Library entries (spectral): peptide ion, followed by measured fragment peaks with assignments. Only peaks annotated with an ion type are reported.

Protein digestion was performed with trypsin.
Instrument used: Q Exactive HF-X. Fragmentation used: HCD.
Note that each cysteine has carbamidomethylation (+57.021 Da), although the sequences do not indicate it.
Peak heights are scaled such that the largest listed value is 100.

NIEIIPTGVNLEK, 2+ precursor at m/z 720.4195
857.484 -> 100 [y8]
357.181 -> 80 [b3]
200.142 -> 72 [a2]
228.137 -> 62 [b2]
470.267 -> 38 [b4]
970.570 -> 30 [y9]
243.137 -> 13 [int. IE]
1083.662 -> 12 [y10]
503.289 -> 10 [y4]
582.333 -> 7 [int. PTGVNL]
340.155 -> 6 [b3-NH3]
659.384 -> 6 [y6]
102.057 -> 6 [imm(E)]
356.223 -> 5 [int. IEI]
429.247 -> 5 [y8++]
215.142 -> 5 [int. IE-CO]
840.460 -> 4 [y8-NH3]
839.472 -> 4 [y8-H2O]
583.349 -> 4 [b5]
453.241 -> 4 [b4-NH3]
760.431 -> 4 [y7]
129.104 -> 4 [y1-H2O]
469.250 -> 3 [int. PTGVN]
442.275 -> 3 [a4]
211.111 -> 3 [b2-NH3]
147.115 -> 3 [y1]
355.201 -> 3 [int. PTGV]
339.170 -> 3 [b3-H2O]
338.213 -> 2 [int. IEI-H2O]
1194.699 -> 2 [y11-H2O]
327.207 -> 2 [int. VNL]
Confidence: very high

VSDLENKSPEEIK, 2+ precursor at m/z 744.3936
147.115 -> 100 [y1]
260.200 -> 91 [y2]
702.376 -> 90 [y6]
302.139 -> 84 [b3]
694.858 -> 81 [y12++]
129.104 -> 67 [y1-H2O]
944.515 -> 66 [y8]
615.345 -> 61 [y5]
735.389 -> 60 [precursor-H2O++]
593.828 -> 52 [y10++]
1073.560 -> 50 [y9]
130.088 -> 45 [y1-NH3]
1228.583 -> 44 [b11]
651.342 -> 43 [y11++]
830.470 -> 37 [y7]
873.442 -> 34 [b8]
187.110 -> 24 [b2]
284.127 -> 23 [b3-H2O]
1341.675 -> 23 [b12]
387.229 -> 21 [a4]
544.268 -> 20 [b5]
415.224 -> 19 [b4]
445.198 -> 19 [int. SDLE]
389.245 -> 19 [y3]
316.156 -> 14 [int. SDL]
159.115 -> 13 [a2]
371.233 -> 13 [y3-H2O]
1099.538 -> 13 [b10]
786.402 -> 13 [b7]
229.122 -> 12 [int. DL]
614.797 -> 12 [b11++]
684.359 -> 12 [y6-H2O]
358.166 -> 12 [int. DLE]
242.189 -> 11 [y2-H2O]
356.149 -> 11 [int. PEE]
1055.553 -> 11 [y9-H2O]
201.126 -> 11 [int. DL-CO]
Confidence: very high

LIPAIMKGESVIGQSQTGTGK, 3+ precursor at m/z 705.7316
863.433 -> 100 [y9]
199.183 -> 96 [a2]
945.005 -> 89 [y19++]
678.352 -> 48 [y7]
976.519 -> 37 [y10]
227.179 -> 34 [b2]
129.104 -> 32 [y1-H2O]
147.115 -> 27 [y1]
463.259 -> 26 [y5]
282.185 -> 25 [int. IPA]
630.339 -> 24 [y19+++]
446.215 -> 20 [int. MKGE]
860.963 -> 19 [y17++]
362.206 -> 19 [y4]
806.416 -> 16 [y8]
413.230 -> 13 [int. PAIM]
896.483 -> 13 [y18++]
804.425 -> 13 [y16++]
Confidence: very high

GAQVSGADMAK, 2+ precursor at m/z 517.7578
679.317 -> 100 [y7]
101.073 -> 93 [a2]
129.104 -> 82 [y1-H2O]
257.128 -> 67 [b3]
778.386 -> 56 [y8]
187.110 -> 56 [int. VS]
129.068 -> 43 [b2]
592.284 -> 33 [y6]
444.722 -> 29 [y9-H2O++]
147.115 -> 26 [y1]
349.195 -> 17 [y3]
200.142 -> 15 [y2-H2O]
218.153 -> 13 [y2]
889.424 -> 12 [y9-NH3]
130.088 -> 11 [y1-NH3]
464.223 -> 11 [y4]
229.134 -> 8 [a3]
331.128 -> 8 [int. SGAD]
356.198 -> 7 [b4]
535.263 -> 7 [y5]
200.107 -> 6 [int. AQ]
328.203 -> 5 [a4]
Confidence: very high